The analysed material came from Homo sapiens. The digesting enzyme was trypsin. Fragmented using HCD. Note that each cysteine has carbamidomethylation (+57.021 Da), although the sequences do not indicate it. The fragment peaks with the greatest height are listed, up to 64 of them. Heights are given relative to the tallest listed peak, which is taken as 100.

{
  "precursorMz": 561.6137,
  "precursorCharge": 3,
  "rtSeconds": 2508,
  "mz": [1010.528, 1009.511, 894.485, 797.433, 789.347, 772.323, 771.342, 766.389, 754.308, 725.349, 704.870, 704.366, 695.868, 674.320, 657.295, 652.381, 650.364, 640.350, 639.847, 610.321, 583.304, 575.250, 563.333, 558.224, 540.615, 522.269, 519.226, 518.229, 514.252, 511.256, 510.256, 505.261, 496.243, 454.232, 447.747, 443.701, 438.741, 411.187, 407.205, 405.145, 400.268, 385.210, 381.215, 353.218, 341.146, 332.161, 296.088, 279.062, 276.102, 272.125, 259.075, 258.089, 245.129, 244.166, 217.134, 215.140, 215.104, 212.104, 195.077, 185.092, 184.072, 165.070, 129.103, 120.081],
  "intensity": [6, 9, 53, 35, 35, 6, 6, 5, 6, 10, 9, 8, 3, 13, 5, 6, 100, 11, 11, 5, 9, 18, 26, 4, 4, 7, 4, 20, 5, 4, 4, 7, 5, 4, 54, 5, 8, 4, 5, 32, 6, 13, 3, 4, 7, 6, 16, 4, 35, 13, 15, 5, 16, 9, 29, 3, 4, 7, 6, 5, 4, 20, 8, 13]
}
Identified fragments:
y(2)	244.166
y(3)	400.268
y(4)	563.333
y(5)	650.364
y(6)	797.433
y(7)	894.485
y(7)(2+)	447.747
y(8)	1009.511
y(8)(2+)	505.261
y(10)(2+)	583.304
y(11)(2+)	639.847
y(12)(2+)	704.366
b(2)	276.102
b(3)	405.145
b(4)	518.229
b(5)	575.250
b(6)	674.320
b(7)	789.347
y(1)-18	129.103
y(7)-18(2+)	438.741
b(2)-64	212.104
b(2)-18	258.089
b(2)-17	259.075
b(3)-64	341.146
b(4)-64	454.232
b(5)-64	511.256
b(5)-17	558.224
b(6)-64	610.321
b(6)-17	657.295
b(7)-64	725.349
b(7)-18	771.342
b(7)-17	772.323
internal VD	215.104
internal PF-28	217.134
internal PF	245.129
internal GVD	272.125
internal PFS	332.161
internal LGVD	385.210
internal SYR	407.205
Imm-F	120.081
y(11)(2+) iso1	640.350
y(12)(2+) iso1	704.870
Leading candidate: M[+15.9949]QELGVDPFSYRPK
Match confidence: 99%
Modifications: oxidation on M1 | Molecular formula: C75H115N19O23S | Error: +3.5 ppm | Intensity explained: 84% | Cleavages seen: 11 of 13 | Taxon: Homo sapiens | Order taken from the database: M1-Q2, P13-K14